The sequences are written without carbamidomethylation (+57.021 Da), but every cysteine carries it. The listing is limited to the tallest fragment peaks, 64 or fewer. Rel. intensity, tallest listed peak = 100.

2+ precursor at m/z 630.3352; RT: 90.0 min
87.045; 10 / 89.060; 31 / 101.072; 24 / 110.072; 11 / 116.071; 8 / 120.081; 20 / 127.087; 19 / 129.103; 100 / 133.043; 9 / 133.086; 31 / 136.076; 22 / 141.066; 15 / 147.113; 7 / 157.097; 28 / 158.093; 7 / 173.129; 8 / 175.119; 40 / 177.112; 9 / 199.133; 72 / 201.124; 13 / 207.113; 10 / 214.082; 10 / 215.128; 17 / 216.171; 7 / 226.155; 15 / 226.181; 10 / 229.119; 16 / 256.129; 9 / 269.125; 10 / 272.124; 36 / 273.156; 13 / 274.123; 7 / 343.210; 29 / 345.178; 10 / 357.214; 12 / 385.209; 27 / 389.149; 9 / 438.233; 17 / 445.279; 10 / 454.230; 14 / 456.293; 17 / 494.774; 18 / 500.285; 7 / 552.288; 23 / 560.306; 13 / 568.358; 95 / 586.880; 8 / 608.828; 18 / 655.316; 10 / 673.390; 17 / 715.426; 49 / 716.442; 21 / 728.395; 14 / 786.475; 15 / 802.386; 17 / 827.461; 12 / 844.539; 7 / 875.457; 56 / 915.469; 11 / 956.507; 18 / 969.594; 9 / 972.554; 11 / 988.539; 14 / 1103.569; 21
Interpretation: [+43.0058]-IDLCFPKPAR [highly likely]
Modifications: carbamylation on the N-terminus
Chemical formula: C56H90N16O15S
Theoretical neutral mass: 1258.6492 Da
Precursor error: +5.3 ppm
Bond coverage: 7 of 9
Protein match: Uncharacterized protein (NITINOP_1582, A0A0S4KTC6)
Position in protein: 363-372
Protein's organism: Candidatus Nitrospira
Stretches of unproven order: P6-K7, P8-A9
Ions assigned: y1 +R = 175.119, y3 +PA = 343.210, y5 +PK = 568.358, y6 +F = 715.426, y7 +C = 875.457, y7(2+) = 438.233, y8 +L = 988.539, y8(2+) = 494.774, y9 +D = 1103.569, y9(2+) = 552.288, b1 +[+43.0058]-I = 157.097, b2 +D = 272.124, b3 +L = 385.209, y1-NH3 = 158.093, a1 = 129.103, a3 = 357.214, internal DL-CO = 201.124, internal PK = 226.155, internal DL = 229.119, internal LC = 274.123, internal DLC = 389.149, imm F = 120.081, imm C(cam) = 133.043

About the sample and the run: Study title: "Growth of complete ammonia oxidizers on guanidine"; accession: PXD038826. The biological source of the sample is Candidatus Nitrospira inopinata. Peptides were produced with trypsin as the protease. Mass spectrometer: Q Exactive HF. Fragmentation method: HCD.